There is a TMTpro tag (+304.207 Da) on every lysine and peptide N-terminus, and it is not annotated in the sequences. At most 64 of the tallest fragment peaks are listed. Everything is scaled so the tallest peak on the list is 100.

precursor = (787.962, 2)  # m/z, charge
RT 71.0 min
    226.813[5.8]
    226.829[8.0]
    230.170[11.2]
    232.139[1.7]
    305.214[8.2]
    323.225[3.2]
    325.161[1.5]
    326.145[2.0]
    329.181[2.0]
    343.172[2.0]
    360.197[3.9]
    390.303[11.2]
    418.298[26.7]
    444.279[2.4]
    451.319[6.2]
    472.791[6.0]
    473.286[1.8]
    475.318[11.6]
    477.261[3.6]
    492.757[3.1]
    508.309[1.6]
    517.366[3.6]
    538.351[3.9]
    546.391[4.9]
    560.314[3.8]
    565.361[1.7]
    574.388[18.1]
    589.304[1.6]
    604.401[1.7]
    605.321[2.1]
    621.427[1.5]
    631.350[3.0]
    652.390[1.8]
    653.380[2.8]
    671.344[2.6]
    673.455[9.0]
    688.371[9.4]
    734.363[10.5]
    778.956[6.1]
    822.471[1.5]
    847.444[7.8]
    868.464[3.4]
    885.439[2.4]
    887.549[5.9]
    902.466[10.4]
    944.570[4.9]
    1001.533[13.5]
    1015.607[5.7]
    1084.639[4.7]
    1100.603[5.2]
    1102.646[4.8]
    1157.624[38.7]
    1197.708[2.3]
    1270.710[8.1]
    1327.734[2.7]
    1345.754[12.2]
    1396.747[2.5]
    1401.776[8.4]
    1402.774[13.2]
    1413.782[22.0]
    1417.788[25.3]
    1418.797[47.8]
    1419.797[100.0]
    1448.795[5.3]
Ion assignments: 1157.624 y12 | 418.298 b1 | 574.388 b3 | 1001.533 y10 | 475.318 b2 | 390.303 a1 | 902.466 y9 | 688.371 y7 | 673.455 b4 | 305.214 intact tag | 778.956 precursor-H2O++ | 887.549 b6 | 1015.607 b8 | 1100.603 y11 | 944.570 b7 | 546.391 a3 | 1102.646 b9 | 1084.639 b9-H2O | 360.197 y3 | 560.314 y5 | 492.757 y10-NH3++ | 631.350 y6 | 671.344 y7-NH3 | 885.439 y9-NH3 | 1197.708 b10-H2O | 343.172 y3-NH3 | 329.181 SLQ internal | 473.286 y4 | 232.139 y2
ID: LGVVDVGASLQGR - 99%
Formula: C62[13C]7H120N18[15N]2O21 | Theoretical neutral mass: 1573.9112 Da | Explained intensity: 40% | Bond coverage: 10 of 12 | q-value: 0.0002 | Measured neutral mass: 1573.909 Da | Order taken from the database: D5-V6, G12-R13

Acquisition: The peptides result from digestion with trypsin. Mass spectrometer used: Orbitrap Fusion Lumos.